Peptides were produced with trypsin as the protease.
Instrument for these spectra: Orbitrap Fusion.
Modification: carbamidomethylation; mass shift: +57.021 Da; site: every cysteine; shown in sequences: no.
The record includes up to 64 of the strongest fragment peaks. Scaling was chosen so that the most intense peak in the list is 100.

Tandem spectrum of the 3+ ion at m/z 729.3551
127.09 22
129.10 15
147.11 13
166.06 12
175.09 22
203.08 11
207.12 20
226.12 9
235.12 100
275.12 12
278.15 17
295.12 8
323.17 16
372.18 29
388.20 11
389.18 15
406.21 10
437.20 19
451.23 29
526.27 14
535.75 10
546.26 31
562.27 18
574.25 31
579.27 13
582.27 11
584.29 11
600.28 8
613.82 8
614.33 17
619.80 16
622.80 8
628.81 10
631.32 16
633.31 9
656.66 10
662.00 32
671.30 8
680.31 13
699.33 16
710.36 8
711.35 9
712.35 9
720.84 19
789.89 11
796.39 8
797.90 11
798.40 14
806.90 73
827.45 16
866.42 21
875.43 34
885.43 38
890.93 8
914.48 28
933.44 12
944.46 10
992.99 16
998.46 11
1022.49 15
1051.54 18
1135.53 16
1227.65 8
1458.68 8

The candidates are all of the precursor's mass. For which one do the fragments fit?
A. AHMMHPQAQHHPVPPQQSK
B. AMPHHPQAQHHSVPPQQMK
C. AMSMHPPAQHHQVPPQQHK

B, sequence AMPHHPQAQHHSVPPQQMK. Ion matches (b and y): 1 for A, 19 for B and 2 for C.

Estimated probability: 99%
Annotation: 147.11 y1; 278.15 y2; 406.21 y3; 631.32 y5; 827.45 y7; 914.48 y8; 1051.54 y9; 526.27 y9²⁺; 806.90 y14²⁺; 875.43 y15²⁺; 662.00 y17³⁺; 203.08 b2; 437.20 b4; 574.25 b5; 671.30 b6; 998.46 b9; 1135.53 b10; 680.31 b12²⁺; 1458.68 b13; 890.93 b16²⁺; 129.10 y1-H2O; 388.20 y3-H2O; 389.18 y3-NH3; 711.35 y6-NH3; 797.90 y14-H2O²⁺; 798.40 y14-NH3²⁺; 866.42 y15-H2O²⁺; 720.84 b13-H2O²⁺; 175.09 a2; 546.26 a5; 207.12 int(PH-CO); 226.12 int(PQ); 235.12 int(PH); 275.12 int(HH); 323.17 int(PPQ); 372.18 int(PHH); 451.23 int(PPQQ); 562.27 int(PQAQH); 582.27 int(PPQQM); 699.33 int(PQAQHH)